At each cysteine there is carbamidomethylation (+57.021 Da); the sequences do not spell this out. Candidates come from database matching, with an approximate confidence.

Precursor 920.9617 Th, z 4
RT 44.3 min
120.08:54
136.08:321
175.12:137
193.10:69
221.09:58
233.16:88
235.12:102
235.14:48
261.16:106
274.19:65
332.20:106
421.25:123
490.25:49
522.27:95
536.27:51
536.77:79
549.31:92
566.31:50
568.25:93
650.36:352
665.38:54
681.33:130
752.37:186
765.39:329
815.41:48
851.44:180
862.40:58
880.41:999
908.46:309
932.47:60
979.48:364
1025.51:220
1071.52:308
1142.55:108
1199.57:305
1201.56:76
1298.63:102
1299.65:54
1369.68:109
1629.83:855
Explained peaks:
  175.12 y1 +R
  274.19 y2 +V
  421.25 y3 +F
  549.31 y4 +Q
  650.36 y5 +T
  765.39 y6 +D
  880.41 y7 +D
  979.48 y8 +V
  490.25 y8++
  1142.55 y9 +Y
  1199.57 y10 +G
  1298.63 y11 +V
  1369.68 y12 +A
  1629.83 y14 +FI
  815.41 y14++
  932.47 y16++ +PH
  1025.51 y18++ +GE
  862.40 y7-H2O
  1071.52 b9-CH4SO
  193.10 int GY-CO
  221.09 int GY
  233.16 int FI-CO
  235.12 int PH
  261.16 int FI
  332.20 int FIA
  665.38 int PHFIAV
  120.08 immonium F
  136.08 immonium Y
Proposed peptide: M(+15.99)RYFYTAVSRPSRGEPHFIAVGYVDDTQFVR - very likely, 90%
Mods: oxidation on M1; Formula: C167H246N46O47S; Calculated mass: 3679.7994 Da; Mass error: +5.0 ppm; Explained intensity: 81%; Backbone bonds with an ion: 15 of 30; Precursor neutral mass: 3679.818 Da; Order taken from the database: M1-R13, G14-E15, P16-H17, F18-I19

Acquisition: Material from Homo sapiens was analysed. Fragmentation type: HCD.